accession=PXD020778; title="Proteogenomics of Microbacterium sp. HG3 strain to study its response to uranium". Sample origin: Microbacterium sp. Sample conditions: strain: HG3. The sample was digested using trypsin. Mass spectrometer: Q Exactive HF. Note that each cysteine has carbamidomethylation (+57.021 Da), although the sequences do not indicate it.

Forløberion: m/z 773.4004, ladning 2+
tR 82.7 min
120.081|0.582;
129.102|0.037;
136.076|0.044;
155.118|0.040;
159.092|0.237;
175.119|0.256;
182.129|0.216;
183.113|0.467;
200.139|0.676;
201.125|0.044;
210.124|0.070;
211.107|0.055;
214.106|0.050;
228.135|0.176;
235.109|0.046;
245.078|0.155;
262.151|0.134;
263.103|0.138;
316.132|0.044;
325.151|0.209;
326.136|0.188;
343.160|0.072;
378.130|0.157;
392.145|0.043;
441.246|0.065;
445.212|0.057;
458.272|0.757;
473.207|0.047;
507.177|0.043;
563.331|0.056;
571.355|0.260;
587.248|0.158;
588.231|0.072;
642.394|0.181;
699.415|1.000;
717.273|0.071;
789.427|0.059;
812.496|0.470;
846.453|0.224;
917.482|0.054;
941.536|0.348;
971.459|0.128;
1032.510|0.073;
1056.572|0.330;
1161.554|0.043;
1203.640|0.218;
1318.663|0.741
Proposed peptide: QVDFDELGALPVSR
ID confidence: secure, 99%
Other candidates: -
PTMs: none
Formula: C68H108N18O23
Precursor mass error: +1.8 ppm
Matched intensity: 80%
Backbone bonds with an ion: 11 of 13
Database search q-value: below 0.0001
Residues whose order the peaks leave open: Q1-V2, P11-V12
Interpreted peaks: {"120.081": "Imm-F", "175.119": "y1", "200.139": "a2", "210.124": "b2-H2O", "211.107": "b2-NH3", "228.135": "b2", "235.109": "int(DF-CO)", "245.078": "int(DE)", "262.151": "y2", "263.103": "int(DF)", "325.151": "b3-H2O", "326.136": "b3-NH3", "343.160": "b3", "378.130": "int(DFD)", "392.145": "int(FDE)", "441.246": "y4-NH3", "458.272": "y4", "473.207": "b4-NH3", "571.355": "y5", "587.248": "b5-H2O", "588.231": "b5-NH3", "642.394": "y6", "699.415": "y7", "717.273": "b6-NH3", "812.496": "y8", "941.536": "y9", "1056.572": "y10", "1203.640": "y11", "1318.663": "y12"}
Probable co-eluting peptide: EHGFGSGSLVWEDAGPEAVAFR [z=3] - y5 563.331, y7 789.427, y8 846.453, y9 917.482, b10 971.459, y10 1032.510, y11 1161.554